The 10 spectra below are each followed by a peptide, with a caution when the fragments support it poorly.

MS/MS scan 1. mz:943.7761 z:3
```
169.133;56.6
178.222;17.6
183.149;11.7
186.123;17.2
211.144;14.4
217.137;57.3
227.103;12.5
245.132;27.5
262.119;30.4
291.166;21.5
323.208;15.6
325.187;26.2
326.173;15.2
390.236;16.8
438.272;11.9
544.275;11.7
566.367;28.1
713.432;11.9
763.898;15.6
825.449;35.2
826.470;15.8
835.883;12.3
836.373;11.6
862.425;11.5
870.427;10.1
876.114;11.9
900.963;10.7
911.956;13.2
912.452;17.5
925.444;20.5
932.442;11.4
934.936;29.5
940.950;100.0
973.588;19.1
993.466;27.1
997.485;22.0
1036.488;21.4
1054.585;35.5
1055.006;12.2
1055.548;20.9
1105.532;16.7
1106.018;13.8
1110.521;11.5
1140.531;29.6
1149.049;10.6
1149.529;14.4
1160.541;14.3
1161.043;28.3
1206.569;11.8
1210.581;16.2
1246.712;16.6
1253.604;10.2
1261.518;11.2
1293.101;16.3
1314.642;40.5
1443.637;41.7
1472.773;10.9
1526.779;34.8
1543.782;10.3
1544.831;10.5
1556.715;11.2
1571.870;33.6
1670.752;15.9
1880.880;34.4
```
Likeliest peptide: LMSSNSTDLPLNIE[Methyl]C[Carbamidomethyl]FMNDKDVSGK
How sure: 90%
Annotation:
```
169.133;56.6 (unknown)
178.222;17.6 (unknown)
183.149;11.7 (unknown)
186.123;17.2 (y2-H2O)
211.144;14.4 (unknown)
217.137;57.3 (a2)
227.103;12.5 (unknown)
245.132;27.5 (b2)
262.119;30.4 (unknown)
291.166;21.5 (y3)
323.208;15.6 (unknown)
325.187;26.2 (int. PLN)
326.173;15.2 (int. DLP)
390.236;16.8 (y4)
438.272;11.9 (int. LPLN)
544.275;11.7 (unknown)
566.367;28.1 (unknown)
713.432;11.9 (unknown)
763.898;15.6 (unknown)
825.449;35.2 (unknown)
826.470;15.8 (unknown)
835.883;12.3 (y14 2+)
836.373;11.6 (unknown)
862.425;11.5 (y8)
870.427;10.1 (unknown)
876.114;11.9 (unknown)
900.963;10.7 (unknown)
911.956;13.2 (unknown)
912.452;17.5 (unknown)
925.444;20.5 (unknown)
932.442;11.4 (y16-NH3 2+)
934.936;29.5 (unknown)
940.950;100.0 (y16 2+)
973.588;19.1 (unknown)
993.466;27.1 (y9)
997.485;22.0 (y17 2+)
1036.488;21.4 (unknown)
1054.585;35.5 (unknown)
1055.006;12.2 (y18 2+)
1055.548;20.9 (unknown)
1105.532;16.7 (y19 2+)
1106.018;13.8 (unknown)
1110.521;11.5 (unknown)
1140.531;29.6 (y10)
1149.049;10.6 (y20 2+)
1149.529;14.4 (unknown)
1160.541;14.3 (unknown)
1161.043;28.3 (unknown)
1206.569;11.8 (unknown)
1210.581;16.2 (unknown)
1246.712;16.6 (unknown)
1253.604;10.2 (unknown)
1261.518;11.2 (unknown)
1293.101;16.3 (y23 2+)
1314.642;40.5 (unknown)
1443.637;41.7 (y12)
1472.773;10.9 (unknown)
1526.779;34.8 (unknown)
1543.782;10.3 (unknown)
1544.831;10.5 (unknown)
1556.715;11.2 (y13)
1571.870;33.6 (unknown)
1670.752;15.9 (y14)
1880.880;34.4 (y16)
```

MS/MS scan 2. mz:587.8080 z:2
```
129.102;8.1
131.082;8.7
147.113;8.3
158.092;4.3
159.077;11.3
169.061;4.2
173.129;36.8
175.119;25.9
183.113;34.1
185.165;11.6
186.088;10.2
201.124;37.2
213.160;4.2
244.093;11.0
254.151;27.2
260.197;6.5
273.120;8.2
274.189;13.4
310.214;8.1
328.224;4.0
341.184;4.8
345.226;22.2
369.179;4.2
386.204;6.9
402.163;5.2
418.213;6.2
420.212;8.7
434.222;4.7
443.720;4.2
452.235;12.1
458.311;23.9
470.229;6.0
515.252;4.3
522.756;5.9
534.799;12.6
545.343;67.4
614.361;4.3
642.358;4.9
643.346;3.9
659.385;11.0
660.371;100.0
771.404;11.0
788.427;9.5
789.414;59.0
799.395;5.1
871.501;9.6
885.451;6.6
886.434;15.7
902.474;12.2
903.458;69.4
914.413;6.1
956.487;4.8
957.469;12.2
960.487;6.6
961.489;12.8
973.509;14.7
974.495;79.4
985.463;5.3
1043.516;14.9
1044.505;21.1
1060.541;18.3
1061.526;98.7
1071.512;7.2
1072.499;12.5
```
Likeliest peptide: ISANEN[Deamidated]SLAVR
How sure: 99%
Annotation:
```
129.102;8.1 (unknown)
131.082;8.7 (int. SA-CO)
147.113;8.3 (unknown)
158.092;4.3 (y1-NH3)
159.077;11.3 (int. SA)
169.061;4.2 (unknown)
173.129;36.8 (a2)
175.119;25.9 (y1)
183.113;34.1 (b2-H2O)
185.165;11.6 (unknown)
186.088;10.2 (int. AN)
201.124;37.2 (b2)
213.160;4.2 (unknown)
244.093;11.0 (int. NE)
254.151;27.2 (b3-H2O)
260.197;6.5 (unknown)
273.120;8.2 (int. SAN)
274.189;13.4 (y2)
310.214;8.1 (unknown)
328.224;4.0 (unknown)
341.184;4.8 (unknown)
345.226;22.2 (y3)
369.179;4.2 (b4-NH3)
386.204;6.9 (b4)
402.163;5.2 (int. SANE)
418.213;6.2 (unknown)
420.212;8.7 (unknown)
434.222;4.7 (unknown)
443.720;4.2 (y8-NH3 2+)
452.235;12.1 (y8 2+)
458.311;23.9 (y4)
470.229;6.0 (unknown)
515.252;4.3 (b5)
522.756;5.9 (y10-NH3 2+)
534.799;12.6 (unknown)
545.343;67.4 (y5)
614.361;4.3 (unknown)
642.358;4.9 (y6-H2O)
643.346;3.9 (y6-NH3)
659.385;11.0 (unknown)
660.371;100.0 (y6)
771.404;11.0 (y7-H2O)
788.427;9.5 (unknown)
789.414;59.0 (y7)
799.395;5.1 (unknown)
871.501;9.6 (unknown)
885.451;6.6 (y8-H2O)
886.434;15.7 (y8-NH3)
902.474;12.2 (unknown)
903.458;69.4 (y8)
914.413;6.1 (unknown)
956.487;4.8 (y9-H2O)
957.469;12.2 (y9-NH3)
960.487;6.6 (unknown)
961.489;12.8 (unknown)
973.509;14.7 (unknown)
974.495;79.4 (y9)
985.463;5.3 (unknown)
1043.516;14.9 (y10-H2O)
1044.505;21.1 (y10-NH3)
1060.541;18.3 (unknown)
1061.526;98.7 (y10)
1071.512;7.2 (unknown)
1072.499;12.5 (unknown)
```

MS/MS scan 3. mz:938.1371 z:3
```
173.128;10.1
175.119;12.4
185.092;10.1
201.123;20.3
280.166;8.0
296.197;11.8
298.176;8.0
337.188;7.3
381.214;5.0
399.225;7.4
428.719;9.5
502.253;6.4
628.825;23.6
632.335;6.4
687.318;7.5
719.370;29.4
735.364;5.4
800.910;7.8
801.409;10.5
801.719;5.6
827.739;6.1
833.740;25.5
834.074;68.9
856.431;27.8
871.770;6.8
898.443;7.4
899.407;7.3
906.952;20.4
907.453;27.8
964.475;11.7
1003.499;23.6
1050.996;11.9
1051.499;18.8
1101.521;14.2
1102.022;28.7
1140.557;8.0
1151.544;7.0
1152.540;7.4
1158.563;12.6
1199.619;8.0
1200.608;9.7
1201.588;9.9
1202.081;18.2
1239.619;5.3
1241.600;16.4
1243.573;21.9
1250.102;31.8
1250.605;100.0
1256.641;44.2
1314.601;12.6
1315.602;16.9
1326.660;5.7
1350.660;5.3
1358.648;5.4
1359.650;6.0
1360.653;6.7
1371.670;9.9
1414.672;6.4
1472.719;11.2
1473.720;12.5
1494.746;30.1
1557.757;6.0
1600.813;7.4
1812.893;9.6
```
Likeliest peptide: LSIPSLTC[Propionamide]NPDKTDGPVFHSNTLER
How sure: 75%
Could also be: other (confidence 25%)
Annotation:
```
173.128;10.1 (a2)
175.119;12.4 (y1)
185.092;10.1 (int. PS)
201.123;20.3 (b2)
280.166;8.0 (int. SIP-H2O)
296.197;11.8 (b3-H2O)
298.176;8.0 (int. SIP)
337.188;7.3 (unknown)
381.214;5.0 (unknown)
399.225;7.4 (int. PSLT)
428.719;9.5 (y7 2+)
502.253;6.4 (y8 2+)
628.825;23.6 (y11 2+)
632.335;6.4 (y5)
687.318;7.5 (int. PSLTC[Propionamide]N)
719.370;29.4 (y6)
735.364;5.4 (unknown)
800.910;7.8 (y14 2+)
801.409;10.5 (y14 2+ isotope)
801.719;5.6 (unknown)
827.739;6.1 (unknown)
833.740;25.5 (y22 3+)
834.074;68.9 (y22 3+ isotope)
856.431;27.8 (y7)
871.770;6.8 (unknown)
898.443;7.4 (y16-NH3 2+)
899.407;7.3 (unknown)
906.952;20.4 (y16 2+)
907.453;27.8 (y16 2+ isotope)
964.475;11.7 (unknown)
1003.499;23.6 (y8)
1050.996;11.9 (y18 2+)
1051.499;18.8 (y18 2+ isotope)
1101.521;14.2 (y19 2+)
1102.022;28.7 (y19 2+ isotope)
1140.557;8.0 (unknown)
1151.544;7.0 (unknown)
1152.540;7.4 (unknown)
1158.563;12.6 (unknown)
1199.619;8.0 (y10)
1200.608;9.7 (unknown)
1201.588;9.9 (y21 2+)
1202.081;18.2 (y21 2+ isotope)
1239.619;5.3 (y11-NH3)
1241.600;16.4 (y22-NH3 2+)
1243.573;21.9 (unknown)
1250.102;31.8 (y22 2+)
1250.605;100.0 (unknown)
1256.641;44.2 (y11)
1314.601;12.6 (unknown)
1315.602;16.9 (unknown)
1326.660;5.7 (unknown)
1350.660;5.3 (unknown)
1358.648;5.4 (unknown)
1359.650;6.0 (unknown)
1360.653;6.7 (unknown)
1371.670;9.9 (y12)
1414.672;6.4 (unknown)
1472.719;11.2 (y13)
1473.720;12.5 (y13 isotope)
1494.746;30.1 (unknown)
1557.757;6.0 (unknown)
1600.813;7.4 (y14)
1812.893;9.6 (y16)
```

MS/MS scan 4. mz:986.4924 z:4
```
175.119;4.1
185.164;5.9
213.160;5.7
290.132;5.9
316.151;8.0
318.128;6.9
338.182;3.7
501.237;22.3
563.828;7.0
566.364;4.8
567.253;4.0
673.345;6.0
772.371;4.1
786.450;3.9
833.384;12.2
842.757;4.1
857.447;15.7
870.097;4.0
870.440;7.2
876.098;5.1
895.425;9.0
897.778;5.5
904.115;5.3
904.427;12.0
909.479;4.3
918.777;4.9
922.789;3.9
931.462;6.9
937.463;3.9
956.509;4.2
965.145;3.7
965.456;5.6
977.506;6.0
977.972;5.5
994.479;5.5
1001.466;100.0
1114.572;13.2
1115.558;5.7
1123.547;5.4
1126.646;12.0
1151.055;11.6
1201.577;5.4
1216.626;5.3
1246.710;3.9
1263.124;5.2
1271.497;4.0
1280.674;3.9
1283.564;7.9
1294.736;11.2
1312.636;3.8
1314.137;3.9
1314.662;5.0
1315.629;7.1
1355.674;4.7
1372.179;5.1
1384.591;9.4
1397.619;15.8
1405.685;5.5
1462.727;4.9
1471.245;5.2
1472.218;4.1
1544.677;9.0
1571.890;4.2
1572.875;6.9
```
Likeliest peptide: MWYNFDHNYLKPLLTHSGPPLTTTLPAC[Carbamidomethyl]C[Carbamidomethyl]GPIAR isolated at M+1
How sure: 90%
Annotation:
```
175.119;4.1 (y1)
185.164;5.9 (unknown)
213.160;5.7 (unknown)
290.132;5.9 (a2)
316.151;8.0 (unknown)
318.128;6.9 (b2)
338.182;3.7 (unknown)
501.237;22.3 (y9 2+)
563.828;7.0 (unknown)
566.364;4.8 (unknown)
567.253;4.0 (unknown)
673.345;6.0 (y6)
772.371;4.1 (b19 3+)
786.450;3.9 (unknown)
833.384;12.2 (y7)
842.757;4.1 (unknown)
857.447;15.7 (unknown)
870.097;4.0 (unknown)
870.440;7.2 (unknown)
876.098;5.1 (b22 3+)
895.425;9.0 (unknown)
897.778;5.5 (unknown)
904.115;5.3 (unknown)
904.427;12.0 (y8)
909.479;4.3 (unknown)
918.777;4.9 (unknown)
922.789;3.9 (unknown)
931.462;6.9 (unknown)
937.463;3.9 (unknown)
956.509;4.2 (unknown)
965.145;3.7 (unknown)
965.456;5.6 (unknown)
977.506;6.0 (unknown)
977.972;5.5 (unknown)
994.479;5.5 (unknown)
1001.466;100.0 (y9)
1114.572;13.2 (unknown)
1115.558;5.7 (unknown)
1123.547;5.4 (unknown)
1126.646;12.0 (unknown)
1151.055;11.6 (unknown)
1201.577;5.4 (unknown)
1216.626;5.3 (unknown)
1246.710;3.9 (unknown)
1263.124;5.2 (b21 2+)
1271.497;4.0 (b9)
1280.674;3.9 (unknown)
1283.564;7.9 (unknown)
1294.736;11.2 (unknown)
1312.636;3.8 (unknown)
1314.137;3.9 (unknown)
1314.662;5.0 (unknown)
1315.629;7.1 (unknown)
1355.674;4.7 (b23-NH3 2+)
1372.179;5.1 (unknown)
1384.591;9.4 (b10)
1397.619;15.8 (unknown)
1405.685;5.5 (b24-H2O 2+)
1462.727;4.9 (b25-NH3 2+)
1471.245;5.2 (b25 2+)
1472.218;4.1 (unknown)
1544.677;9.0 (unknown)
1571.890;4.2 (unknown)
1572.875;6.9 (unknown)
```

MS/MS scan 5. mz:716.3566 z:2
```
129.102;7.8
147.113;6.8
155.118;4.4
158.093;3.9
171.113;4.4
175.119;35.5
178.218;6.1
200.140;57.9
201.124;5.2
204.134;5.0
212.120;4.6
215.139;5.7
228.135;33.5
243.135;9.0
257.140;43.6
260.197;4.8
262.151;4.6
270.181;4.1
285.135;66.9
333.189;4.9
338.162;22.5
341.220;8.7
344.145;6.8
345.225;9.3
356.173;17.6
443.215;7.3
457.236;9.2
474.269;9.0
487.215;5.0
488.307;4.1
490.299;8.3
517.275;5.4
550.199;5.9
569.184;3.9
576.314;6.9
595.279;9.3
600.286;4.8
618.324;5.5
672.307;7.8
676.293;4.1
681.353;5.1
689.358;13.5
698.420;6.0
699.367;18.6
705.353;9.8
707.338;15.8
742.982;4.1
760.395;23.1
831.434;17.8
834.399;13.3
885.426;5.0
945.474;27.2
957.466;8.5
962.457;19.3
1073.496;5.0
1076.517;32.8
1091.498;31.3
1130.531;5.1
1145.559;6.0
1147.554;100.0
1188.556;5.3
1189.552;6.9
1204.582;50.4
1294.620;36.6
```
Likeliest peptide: [Carbamidomethyl]-AVLEQEETAAASR
How sure: 65%
Could also be: other (confidence 35%)
Annotation:
```
129.102;7.8 (unknown)
147.113;6.8 (unknown)
155.118;4.4 (unknown)
158.093;3.9 (y1-NH3)
171.113;4.4 (unknown)
175.119;35.5 (y1)
178.218;6.1 (unknown)
200.140;57.9 (a2)
201.124;5.2 (unknown)
204.134;5.0 (unknown)
212.120;4.6 (unknown)
215.139;5.7 (unknown)
228.135;33.5 (b2)
243.135;9.0 (unknown)
257.140;43.6 (unknown)
260.197;4.8 (unknown)
262.151;4.6 (y2)
270.181;4.1 (unknown)
285.135;66.9 (unknown)
333.189;4.9 (y3)
338.162;22.5 (unknown)
341.220;8.7 (b3)
344.145;6.8 (unknown)
345.225;9.3 (unknown)
356.173;17.6 (unknown)
443.215;7.3 (unknown)
457.236;9.2 (unknown)
474.269;9.0 (unknown)
487.215;5.0 (unknown)
488.307;4.1 (unknown)
490.299;8.3 (unknown)
517.275;5.4 (unknown)
550.199;5.9 (unknown)
569.184;3.9 (unknown)
576.314;6.9 (y6)
595.279;9.3 (unknown)
600.286;4.8 (unknown)
618.324;5.5 (unknown)
672.307;7.8 (unknown)
676.293;4.1 (unknown)
681.353;5.1 (unknown)
689.358;13.5 (unknown)
698.420;6.0 (unknown)
699.367;18.6 (unknown)
705.353;9.8 (y7)
707.338;15.8 (unknown)
742.982;4.1 (unknown)
760.395;23.1 (unknown)
831.434;17.8 (unknown)
834.399;13.3 (y8)
885.426;5.0 (unknown)
945.474;27.2 (unknown)
957.466;8.5 (unknown)
962.457;19.3 (y9)
1073.496;5.0 (y10-H2O)
1076.517;32.8 (unknown)
1091.498;31.3 (y10)
1130.531;5.1 (unknown)
1145.559;6.0 (unknown)
1147.554;100.0 (unknown)
1188.556;5.3 (unknown)
1189.552;6.9 (unknown)
1204.582;50.4 (y11)
1294.620;36.6 (unknown)
```

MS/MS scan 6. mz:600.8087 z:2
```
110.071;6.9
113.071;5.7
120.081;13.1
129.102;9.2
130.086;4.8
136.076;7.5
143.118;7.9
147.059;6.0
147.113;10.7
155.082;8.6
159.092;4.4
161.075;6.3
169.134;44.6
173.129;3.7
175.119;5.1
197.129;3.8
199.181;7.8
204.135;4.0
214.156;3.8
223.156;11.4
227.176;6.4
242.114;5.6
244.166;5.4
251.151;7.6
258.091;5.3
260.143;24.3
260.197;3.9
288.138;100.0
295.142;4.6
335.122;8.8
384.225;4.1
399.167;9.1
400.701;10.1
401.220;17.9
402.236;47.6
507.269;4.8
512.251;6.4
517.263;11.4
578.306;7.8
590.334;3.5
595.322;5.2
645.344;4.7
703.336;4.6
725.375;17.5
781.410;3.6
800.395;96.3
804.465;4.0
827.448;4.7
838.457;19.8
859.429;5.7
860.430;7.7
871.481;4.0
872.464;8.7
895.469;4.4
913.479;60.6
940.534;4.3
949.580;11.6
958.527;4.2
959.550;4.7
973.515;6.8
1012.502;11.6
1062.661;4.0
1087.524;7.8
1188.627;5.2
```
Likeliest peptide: no peptide assigned

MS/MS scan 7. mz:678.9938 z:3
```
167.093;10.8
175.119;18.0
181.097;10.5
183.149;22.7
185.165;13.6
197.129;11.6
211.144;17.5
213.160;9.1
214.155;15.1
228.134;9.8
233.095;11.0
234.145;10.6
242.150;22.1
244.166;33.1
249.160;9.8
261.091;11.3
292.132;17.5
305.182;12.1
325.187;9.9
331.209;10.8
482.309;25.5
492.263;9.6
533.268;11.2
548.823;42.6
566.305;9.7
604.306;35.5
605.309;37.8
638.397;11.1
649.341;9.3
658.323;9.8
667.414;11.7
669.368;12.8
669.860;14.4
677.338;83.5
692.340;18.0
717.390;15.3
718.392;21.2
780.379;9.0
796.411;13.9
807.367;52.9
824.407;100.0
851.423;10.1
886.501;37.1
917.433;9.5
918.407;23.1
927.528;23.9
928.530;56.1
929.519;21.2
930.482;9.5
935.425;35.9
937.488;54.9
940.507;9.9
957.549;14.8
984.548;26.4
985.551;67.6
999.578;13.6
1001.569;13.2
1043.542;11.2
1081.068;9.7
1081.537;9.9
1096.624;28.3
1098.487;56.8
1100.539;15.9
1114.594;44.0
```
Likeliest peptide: H[Carbamidomethyl]PVTGQFLYQDSNWASK
How sure: 55%
Could also be: [Carbamidomethyl]-HPVTGQFLYQDSNWASK (confidence 10%); other (confidence 35%)
Same sequence; the site is what is uncertain.
Annotation, assuming the first:
```
167.093;10.8 (a1)
175.119;18.0 (unknown)
181.097;10.5 (unknown)
183.149;22.7 (unknown)
185.165;13.6 (unknown)
197.129;11.6 (unknown)
211.144;17.5 (unknown)
213.160;9.1 (unknown)
214.155;15.1 (unknown)
228.134;9.8 (unknown)
233.095;11.0 (unknown)
234.145;10.6 (y2)
242.150;22.1 (unknown)
244.166;33.1 (unknown)
249.160;9.8 (unknown)
261.091;11.3 (unknown)
292.132;17.5 (unknown)
305.182;12.1 (y3)
325.187;9.9 (unknown)
331.209;10.8 (unknown)
482.309;25.5 (unknown)
492.263;9.6 (b4)
533.268;11.2 (unknown)
548.823;42.6 (unknown)
566.305;9.7 (unknown)
604.306;35.5 (unknown)
605.309;37.8 (y5)
638.397;11.1 (unknown)
649.341;9.3 (a6)
658.323;9.8 (unknown)
667.414;11.7 (unknown)
669.368;12.8 (unknown)
669.860;14.4 (unknown)
677.338;83.5 (b6)
692.340;18.0 (y6)
717.390;15.3 (unknown)
718.392;21.2 (unknown)
780.379;9.0 (unknown)
796.411;13.9 (a7)
807.367;52.9 (y7)
824.407;100.0 (b7)
851.423;10.1 (unknown)
886.501;37.1 (unknown)
917.433;9.5 (unknown)
918.407;23.1 (y8-NH3)
927.528;23.9 (unknown)
928.530;56.1 (unknown)
929.519;21.2 (unknown)
930.482;9.5 (unknown)
935.425;35.9 (y8)
937.488;54.9 (b8)
940.507;9.9 (unknown)
957.549;14.8 (unknown)
984.548;26.4 (unknown)
985.551;67.6 (unknown)
999.578;13.6 (unknown)
1001.569;13.2 (unknown)
1043.542;11.2 (unknown)
1081.068;9.7 (unknown)
1081.537;9.9 (unknown)
1096.624;28.3 (unknown)
1098.487;56.8 (y9)
1100.539;15.9 (unknown)
1114.594;44.0 (unknown)
```

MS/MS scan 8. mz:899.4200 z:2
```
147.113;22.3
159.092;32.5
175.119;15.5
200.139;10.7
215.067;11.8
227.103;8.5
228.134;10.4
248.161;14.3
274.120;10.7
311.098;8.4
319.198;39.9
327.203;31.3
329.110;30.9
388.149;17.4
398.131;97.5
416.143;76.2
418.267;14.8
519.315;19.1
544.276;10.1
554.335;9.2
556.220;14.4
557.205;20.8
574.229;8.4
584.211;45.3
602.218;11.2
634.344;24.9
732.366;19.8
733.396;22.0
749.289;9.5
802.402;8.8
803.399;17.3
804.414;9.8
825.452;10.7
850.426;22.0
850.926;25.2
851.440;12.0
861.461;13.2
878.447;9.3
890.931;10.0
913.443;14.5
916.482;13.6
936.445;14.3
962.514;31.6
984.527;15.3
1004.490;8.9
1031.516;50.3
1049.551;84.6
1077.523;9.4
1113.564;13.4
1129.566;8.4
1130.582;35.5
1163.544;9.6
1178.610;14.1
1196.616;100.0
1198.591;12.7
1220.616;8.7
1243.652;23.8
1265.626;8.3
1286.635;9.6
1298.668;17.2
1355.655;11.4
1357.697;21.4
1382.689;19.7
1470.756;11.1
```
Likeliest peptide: [Formyl]-GENSWFSTQVDTVATK
How sure: 90%
Annotation:
```
147.113;22.3 (y1)
159.092;32.5 (imm W)
175.119;15.5 (unknown)
200.139;10.7 (int. QV-CO)
215.067;11.8 (b2)
227.103;8.5 (unknown)
228.134;10.4 (int. QV)
248.161;14.3 (y2)
274.120;10.7 (int. SW)
311.098;8.4 (b3-H2O)
319.198;39.9 (y3)
327.203;31.3 (unknown)
329.110;30.9 (b3)
388.149;17.4 (a4)
398.131;97.5 (b4-H2O)
416.143;76.2 (b4)
418.267;14.8 (y4)
519.315;19.1 (y5)
544.276;10.1 (unknown)
554.335;9.2 (unknown)
556.220;14.4 (unknown)
557.205;20.8 (unknown)
574.229;8.4 (a5)
584.211;45.3 (b5-H2O)
602.218;11.2 (b5)
634.344;24.9 (y6)
732.366;19.8 (unknown)
733.396;22.0 (unknown)
749.289;9.5 (b6)
802.402;8.8 (unknown)
803.399;17.3 (unknown)
804.414;9.8 (unknown)
825.452;10.7 (unknown)
850.426;22.0 (unknown)
850.926;25.2 (unknown)
851.440;12.0 (unknown)
861.461;13.2 (y8)
878.447;9.3 (unknown)
890.931;10.0 (unknown)
913.443;14.5 (unknown)
916.482;13.6 (unknown)
936.445;14.3 (unknown)
962.514;31.6 (y9)
984.527;15.3 (unknown)
1004.490;8.9 (unknown)
1031.516;50.3 (unknown)
1049.551;84.6 (y10)
1077.523;9.4 (unknown)
1113.564;13.4 (unknown)
1129.566;8.4 (unknown)
1130.582;35.5 (unknown)
1163.544;9.6 (unknown)
1178.610;14.1 (y11-H2O)
1196.616;100.0 (y11)
1198.591;12.7 (unknown)
1220.616;8.7 (unknown)
1243.652;23.8 (unknown)
1265.626;8.3 (unknown)
1286.635;9.6 (unknown)
1298.668;17.2 (unknown)
1355.655;11.4 (unknown)
1357.697;21.4 (unknown)
1382.689;19.7 (y12)
1470.756;11.1 (unknown)
```

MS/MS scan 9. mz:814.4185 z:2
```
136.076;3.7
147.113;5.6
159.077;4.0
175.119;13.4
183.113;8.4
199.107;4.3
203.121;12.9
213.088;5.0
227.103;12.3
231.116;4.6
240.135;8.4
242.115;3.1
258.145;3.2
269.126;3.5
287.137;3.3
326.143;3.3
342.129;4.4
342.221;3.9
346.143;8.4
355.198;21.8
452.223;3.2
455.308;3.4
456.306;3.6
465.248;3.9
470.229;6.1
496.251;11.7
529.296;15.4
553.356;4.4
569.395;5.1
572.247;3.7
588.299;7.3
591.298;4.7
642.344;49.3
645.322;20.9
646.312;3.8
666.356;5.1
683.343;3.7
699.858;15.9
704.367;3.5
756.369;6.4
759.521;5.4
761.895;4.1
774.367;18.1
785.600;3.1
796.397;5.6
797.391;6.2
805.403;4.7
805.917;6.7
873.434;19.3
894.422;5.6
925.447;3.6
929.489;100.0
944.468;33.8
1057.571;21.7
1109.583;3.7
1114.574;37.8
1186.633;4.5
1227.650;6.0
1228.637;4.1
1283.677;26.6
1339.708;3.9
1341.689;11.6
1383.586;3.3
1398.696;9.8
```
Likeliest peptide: GAGTGGLGLAVEGPSE[Carbamidomethyl]AK
How sure: 70%
Could also be: other (confidence 30%)
Annotation:
```
136.076;3.7 (unknown)
147.113;5.6 (y1)
159.077;4.0 (unknown)
175.119;13.4 (unknown)
183.113;8.4 (unknown)
199.107;4.3 (unknown)
203.121;12.9 (unknown)
213.088;5.0 (unknown)
227.103;12.3 (unknown)
231.116;4.6 (unknown)
240.135;8.4 (unknown)
242.115;3.1 (int. GPS)
258.145;3.2 (unknown)
269.126;3.5 (b4-H2O)
287.137;3.3 (b4)
326.143;3.3 (b5-H2O)
342.129;4.4 (unknown)
342.221;3.9 (unknown)
346.143;8.4 (unknown)
355.198;21.8 (unknown)
452.223;3.2 (unknown)
455.308;3.4 (unknown)
456.306;3.6 (unknown)
465.248;3.9 (unknown)
470.229;6.1 (unknown)
496.251;11.7 (b7-H2O)
529.296;15.4 (unknown)
553.356;4.4 (unknown)
569.395;5.1 (unknown)
572.247;3.7 (unknown)
588.299;7.3 (y5)
591.298;4.7 (unknown)
642.344;49.3 (unknown)
645.322;20.9 (y6)
646.312;3.8 (unknown)
666.356;5.1 (b9-H2O)
683.343;3.7 (unknown)
699.858;15.9 (unknown)
704.367;3.5 (unknown)
756.369;6.4 (unknown)
759.521;5.4 (unknown)
761.895;4.1 (unknown)
774.367;18.1 (y7)
785.600;3.1 (unknown)
796.397;5.6 (unknown)
797.391;6.2 (unknown)
805.403;4.7 (p-H2O 2+)
805.917;6.7 (p-NH3 2+)
873.434;19.3 (y8)
894.422;5.6 (unknown)
925.447;3.6 (unknown)
929.489;100.0 (unknown)
944.468;33.8 (y9)
1057.571;21.7 (y10)
1109.583;3.7 (unknown)
1114.574;37.8 (y11)
1186.633;4.5 (unknown)
1227.650;6.0 (y12)
1228.637;4.1 (unknown)
1283.677;26.6 (unknown)
1339.708;3.9 (unknown)
1341.689;11.6 (y14)
1383.586;3.3 (unknown)
1398.696;9.8 (unknown)
```

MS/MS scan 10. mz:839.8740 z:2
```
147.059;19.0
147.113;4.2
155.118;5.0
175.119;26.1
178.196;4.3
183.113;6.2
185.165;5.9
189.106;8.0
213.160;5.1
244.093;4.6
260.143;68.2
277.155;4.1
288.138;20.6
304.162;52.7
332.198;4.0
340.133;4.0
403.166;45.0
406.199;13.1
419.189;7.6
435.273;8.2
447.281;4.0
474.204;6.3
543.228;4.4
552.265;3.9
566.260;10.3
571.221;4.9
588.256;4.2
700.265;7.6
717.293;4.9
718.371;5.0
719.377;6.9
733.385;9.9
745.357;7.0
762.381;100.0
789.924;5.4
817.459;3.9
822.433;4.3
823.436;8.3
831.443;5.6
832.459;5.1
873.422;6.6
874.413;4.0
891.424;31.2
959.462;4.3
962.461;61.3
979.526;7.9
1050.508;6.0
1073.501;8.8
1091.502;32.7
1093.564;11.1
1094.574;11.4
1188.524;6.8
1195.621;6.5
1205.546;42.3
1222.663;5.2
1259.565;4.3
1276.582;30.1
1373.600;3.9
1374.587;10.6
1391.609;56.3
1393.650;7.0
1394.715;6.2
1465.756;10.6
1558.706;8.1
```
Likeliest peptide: C[Propionamide]LDANEAEPVFDER
How sure: 70%
Could also be: other (confidence 30%)
Annotation:
```
147.059;19.0 (a1)
147.113;4.2 (unknown)
155.118;5.0 (unknown)
175.119;26.1 (y1)
178.196;4.3 (unknown)
183.113;6.2 (unknown)
185.165;5.9 (unknown)
189.106;8.0 (unknown)
213.160;5.1 (unknown)
244.093;4.6 (int. NE)
260.143;68.2 (a2)
277.155;4.1 (unknown)
288.138;20.6 (b2)
304.162;52.7 (y2)
332.198;4.0 (unknown)
340.133;4.0 (unknown)
403.166;45.0 (b3)
406.199;13.1 (unknown)
419.189;7.6 (y3)
435.273;8.2 (unknown)
447.281;4.0 (unknown)
474.204;6.3 (b4)
543.228;4.4 (unknown)
552.265;3.9 (unknown)
566.260;10.3 (y4)
571.221;4.9 (b5-NH3)
588.256;4.2 (unknown)
700.265;7.6 (b6-NH3)
717.293;4.9 (b6)
718.371;5.0 (unknown)
719.377;6.9 (unknown)
733.385;9.9 (unknown)
745.357;7.0 (y6-NH3)
762.381;100.0 (y6)
789.924;5.4 (unknown)
817.459;3.9 (unknown)
822.433;4.3 (unknown)
823.436;8.3 (unknown)
831.443;5.6 (unknown)
832.459;5.1 (unknown)
873.422;6.6 (unknown)
874.413;4.0 (unknown)
891.424;31.2 (y7)
959.462;4.3 (unknown)
962.461;61.3 (y8)
979.526;7.9 (unknown)
1050.508;6.0 (unknown)
1073.501;8.8 (y9-H2O)
1091.502;32.7 (y9)
1093.564;11.1 (unknown)
1094.574;11.4 (unknown)
1188.524;6.8 (y10-NH3)
1195.621;6.5 (unknown)
1205.546;42.3 (y10)
1222.663;5.2 (unknown)
1259.565;4.3 (y11-NH3)
1276.582;30.1 (y11)
1373.600;3.9 (y12-H2O)
1374.587;10.6 (y12-NH3)
1391.609;56.3 (y12)
1393.650;7.0 (unknown)
1394.715;6.2 (unknown)
1465.756;10.6 (unknown)
1558.706;8.1 (unknown)
```

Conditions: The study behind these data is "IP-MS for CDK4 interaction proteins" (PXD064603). Sample: Homo sapiens. Digested with trypsin. For these measurements the instrument was Orbitrap Fusion Lumos and fragmentation was done by HCD.